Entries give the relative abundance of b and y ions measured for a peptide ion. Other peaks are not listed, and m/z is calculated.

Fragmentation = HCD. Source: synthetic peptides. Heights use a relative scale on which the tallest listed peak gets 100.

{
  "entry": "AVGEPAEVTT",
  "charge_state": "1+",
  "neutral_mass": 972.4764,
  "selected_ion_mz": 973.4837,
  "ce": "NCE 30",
  "ms2": [[171.113, 15, "b(2)+"], [221.113, 10, "y(2)+"], [228.134, 16, "b(3)+"], [357.177, 28, "b(4)+"], [449.224, 5, "y(4)+"], [454.230, 16, "b(5)+"], [525.267, 24, "b(6)+"], [617.314, 100, "y(6)+"], [654.309, 67, "b(7)+"], [753.378, 31, "b(8)+"], [854.425, 8, "b(9)+"]]
}

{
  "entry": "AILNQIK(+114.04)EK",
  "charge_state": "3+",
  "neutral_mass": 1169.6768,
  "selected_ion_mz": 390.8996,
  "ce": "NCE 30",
  "ms2": [[147.113, 62, "y(1)+"], [185.128, 48, "b(2)+"], [276.155, 16, "y(2)+"], [298.213, 7, "b(3)+"], [518.293, 100, "y(3)+"], [540.314, 8, "b(5)+"], [631.377, 37, "y(4)+"], [759.436, 25, "y(5)+"], [873.479, 26, "y(6)+"]]
}

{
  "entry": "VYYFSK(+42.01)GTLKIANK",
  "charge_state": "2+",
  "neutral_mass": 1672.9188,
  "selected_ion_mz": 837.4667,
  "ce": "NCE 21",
  "ms2": [[147.113, 21, "y(1)+"], [261.156, 37, "y(2)+"], [263.139, 29, "b(2)+"], [332.193, 28, "y(3)+"], [426.202, 31, "b(3)+"], [445.277, 26, "y(4)+"], [551.335, 9, "y(10)++"], [573.372, 12, "y(5)+"], [624.869, 35, "y(11)++"], [706.401, 100, "y(12)++"], [787.932, 20, "y(13)++"], [830.408, 8, "b(6)+"], [844.525, 47, "y(8)+"], [1014.631, 13, "y(9)+"], [1101.663, 34, "y(10)+"], [1248.731, 31, "y(11)+"], [1342.741, 21, "b(11)+"], [1411.794, 12, "y(12)+"], [1413.778, 12, "b(12)+"], [1527.821, 9, "b(13)+"]]
}

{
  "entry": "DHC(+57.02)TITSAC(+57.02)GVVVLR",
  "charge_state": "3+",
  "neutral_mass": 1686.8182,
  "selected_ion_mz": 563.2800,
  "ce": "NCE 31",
  "ms2": [[175.119, 25, "y(1)+"], [253.093, 12, "b(2)+"], [288.203, 19, "y(2)+"], [314.131, 2, "b(5)++"], [364.655, 5, "b(6)++"], [387.271, 30, "y(3)+"], [401.734, 9, "y(7)++"], [413.124, 8, "b(3)+"], [486.340, 87, "y(4)+"], [514.171, 21, "b(4)+"], [585.408, 24, "y(5)+"], [627.255, 22, "b(5)+"], [642.430, 100, "y(6)+"], [728.303, 12, "b(6)+"], [802.460, 58, "y(7)+"], [815.335, 4, "b(7)+"], [873.497, 11, "y(8)+"], [886.372, 4, "b(8)+"], [960.530, 11, "y(9)+"], [1103.424, 8, "b(10)+"], [1202.493, 3, "b(11)+"]]
}

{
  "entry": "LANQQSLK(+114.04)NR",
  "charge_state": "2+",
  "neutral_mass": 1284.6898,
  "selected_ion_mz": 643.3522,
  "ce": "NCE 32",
  "ms2": [[175.119, 9, "y(1)+"], [185.128, 18, "b(2)+"], [289.162, 31, "y(2)+"], [299.171, 12, "b(3)+"], [366.212, 2, "y(5)++"], [427.230, 11, "b(4)+"], [494.270, 6, "y(7)++"], [531.300, 37, "y(3)+"], [551.292, 14, "y(8)++"], [555.289, 5, "b(5)+"], [586.810, 8, "y(9)++"], [644.384, 30, "y(4)+"], [731.416, 100, "y(5)+"], [859.474, 83, "y(6)+"], [987.533, 33, "y(7)+"], [997.543, 3, "b(8)+"], [1101.576, 27, "y(8)+"], [1172.613, 5, "y(9)+"]]
}

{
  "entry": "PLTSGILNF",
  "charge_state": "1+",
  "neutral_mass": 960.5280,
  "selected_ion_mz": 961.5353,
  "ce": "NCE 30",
  "ms2": [[211.144, 39, "b(2)+"], [280.129, 18, "y(2)+"], [312.192, 62, "b(3)+"], [393.213, 13, "y(3)+"], [399.224, 19, "b(4)+"], [456.245, 95, "b(5)+"], [506.297, 3, "y(4)+"], [569.329, 100, "b(6)+"], [650.351, 4, "y(6)+"], [682.413, 44, "b(7)+"], [796.456, 15, "b(8)+"]]
}

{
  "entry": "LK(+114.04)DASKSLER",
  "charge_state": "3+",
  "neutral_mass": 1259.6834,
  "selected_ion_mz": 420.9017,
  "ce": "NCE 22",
  "ms2": [[175.119, 7, "y(1)+"], [252.642, 7, "y(4)++"], [304.162, 11, "y(2)+"], [316.690, 9, "y(5)++"], [356.229, 9, "b(2)+"], [360.206, 6, "y(6)++"], [379.214, 10, "b(6)++"], [395.725, 57, "y(7)++"], [417.246, 18, "y(3)+"], [422.730, 7, "b(7)++"], [453.238, 64, "y(8)++"], [471.256, 21, "b(3)+"], [479.272, 3, "b(8)++"], [504.278, 74, "y(4)+"], [542.293, 6, "b(4)+"], [543.793, 5, "b(9)++"], [574.307, 100, "y(9)++"], [629.325, 22, "b(5)+"], [632.373, 4, "y(5)+"], [719.405, 2, "y(6)+"], [757.420, 4, "b(6)+"], [790.442, 2, "y(7)+"], [905.469, 3, "y(8)+"]]
}

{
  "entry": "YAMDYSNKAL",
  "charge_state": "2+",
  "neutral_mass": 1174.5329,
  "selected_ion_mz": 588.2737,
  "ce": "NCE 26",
  "ms2": [[132.102, 17, "y(1)+"], [203.139, 11, "y(2)+"], [235.108, 99, "b(2)+"], [331.234, 7, "y(3)+"], [348.190, 2, "y(6)++"], [366.148, 7, "b(3)+"], [445.277, 8, "y(4)+"], [471.223, 19, "y(8)++"], [481.175, 19, "b(4)+"], [487.208, 6, "b(8)++"], [506.742, 1, "y(9)++"], [522.726, 10, "b(9)++"], [532.309, 27, "y(5)+"], [644.238, 7, "b(5)+"], [695.372, 38, "y(6)+"], [731.271, 2, "b(6)+"], [810.399, 65, "y(7)+"], [845.313, 3, "b(7)+"], [941.440, 100, "y(8)+"], [973.408, 10, "b(8)+"], [1012.477, 35, "y(9)+"], [1044.446, 20, "b(9)+"]]
}

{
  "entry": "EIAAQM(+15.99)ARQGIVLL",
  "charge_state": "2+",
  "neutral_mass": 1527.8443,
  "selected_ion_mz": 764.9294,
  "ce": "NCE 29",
  "ms2": [[132.102, 7, "y(1)+"], [243.134, 37, "b(2)+"], [245.186, 68, "y(2)+"], [314.171, 28, "b(3)+"], [344.254, 10, "y(3)+"], [385.208, 9, "b(4)+"], [508.253, 7, "b(9)++"], [513.267, 8, "b(5)+"], [536.764, 100, "b(10)++"], [593.306, 57, "b(11)++"], [642.840, 27, "b(12)++"], [660.302, 4, "b(6)+"], [699.382, 4, "b(13)++"], [731.339, 3, "b(7)+"], [798.520, 14, "y(7)+"], [869.557, 15, "y(8)+"], [887.440, 12, "b(8)+"], [1015.499, 7, "b(9)+"], [1016.592, 17, "y(9)+"], [1072.520, 32, "b(10)+"], [1144.651, 18, "y(10)+"], [1185.604, 55, "b(11)+"], [1215.688, 17, "y(11)+"], [1284.673, 45, "b(12)+"], [1286.725, 18, "y(12)+"], [1397.757, 3, "b(13)+"]]
}

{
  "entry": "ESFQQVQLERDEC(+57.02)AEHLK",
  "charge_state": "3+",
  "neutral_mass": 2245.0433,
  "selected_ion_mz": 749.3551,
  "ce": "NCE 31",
  "ms2": [[147.113, 16, "y(1)+"], [217.082, 17, "b(2)+"], [260.197, 23, "y(2)+"], [379.187, 2, "y(6)++"], [397.256, 36, "y(3)+"], [492.209, 6, "b(4)+"], [526.298, 6, "y(4)+"], [579.272, 12, "y(9)++"], [597.336, 7, "y(5)+"], [620.267, 3, "b(5)+"], [643.793, 23, "y(10)++"], [700.335, 46, "y(11)++"], [757.366, 11, "y(6)+"], [764.365, 90, "y(12)++"], [813.899, 97, "y(13)++"], [877.928, 100, "y(14)++"], [886.409, 13, "y(7)+"], [941.957, 42, "y(15)++"], [993.934, 2, "b(16)++"], [1001.436, 6, "y(8)+"], [1015.492, 27, "y(16)++"], [1059.008, 6, "y(17)++"], [1157.537, 4, "y(9)+"]]
}

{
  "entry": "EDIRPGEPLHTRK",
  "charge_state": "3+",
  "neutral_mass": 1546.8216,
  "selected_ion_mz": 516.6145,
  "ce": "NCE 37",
  "ms2": [[147.113, 10, "y(1)+"], [245.077, 6, "b(2)+"], [271.164, 41, "y(4)++"], [303.214, 4, "y(2)+"], [327.706, 4, "y(5)++"], [376.232, 25, "y(6)++"], [399.193, 6, "b(7)++"], [404.262, 37, "y(3)+"], [514.262, 7, "b(4)+"], [517.791, 12, "y(9)++"], [541.320, 100, "y(4)+"], [595.841, 3, "y(10)++"], [652.383, 19, "y(11)++"], [654.405, 25, "y(5)+"], [668.336, 6, "b(6)+"], [701.365, 7, "b(12)++"], [709.897, 9, "y(12)++"], [797.379, 81, "b(7)+"], [1007.516, 9, "b(9)+"], [1034.574, 5, "y(9)+"]]
}

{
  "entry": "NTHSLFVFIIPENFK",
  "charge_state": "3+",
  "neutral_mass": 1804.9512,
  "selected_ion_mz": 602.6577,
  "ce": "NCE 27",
  "ms2": [[317.663, 15, "y(5)++"], [374.205, 4, "y(6)++"], [408.224, 4, "y(3)+"], [473.743, 13, "b(8)++"], [530.285, 5, "b(9)++"], [537.267, 2, "y(4)+"], [553.273, 4, "b(5)+"], [634.320, 100, "y(5)+"], [700.341, 16, "b(6)+"], [747.404, 31, "y(6)+"], [799.410, 28, "b(7)+"], [860.488, 14, "y(7)+"], [946.478, 40, "b(8)+"], [1007.556, 8, "y(8)+"], [1059.562, 20, "b(9)+"]]
}

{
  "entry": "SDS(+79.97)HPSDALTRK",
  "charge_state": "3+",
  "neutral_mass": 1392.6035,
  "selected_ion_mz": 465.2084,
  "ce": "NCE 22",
  "ms2": [[147.113, 7, "y(1)+"], [202.634, 5, "y(3)++"], [203.066, 19, "b(2)+"], [259.176, 16, "y(4)++"], [294.695, 100, "y(5)++"], [303.214, 2, "y(2)+"], [346.108, 6, "b(6)++"], [352.208, 4, "y(6)++"], [370.065, 4, "b(3)+"], [395.725, 2, "y(7)++"], [403.621, 17, "b(7)++"], [404.262, 60, "y(3)+"], [439.140, 10, "b(8)++"], [444.251, 86, "y(8)++"], [495.682, 2, "b(9)++"], [507.124, 14, "b(4)+"], [512.780, 24, "y(9)++"], [517.346, 34, "y(4)+"], [588.383, 11, "y(5)+"], [596.280, 39, "y(10)++"], [604.176, 2, "b(5)+"], [624.256, 7, "b(11)++"], [653.793, 11, "y(11)++"], [691.208, 2, "b(6)+"], [703.410, 7, "y(6)+"], [790.442, 3, "y(7)+"], [806.235, 38, "b(7)+"], [877.272, 25, "b(8)+"], [887.495, 3, "y(8)+"]]
}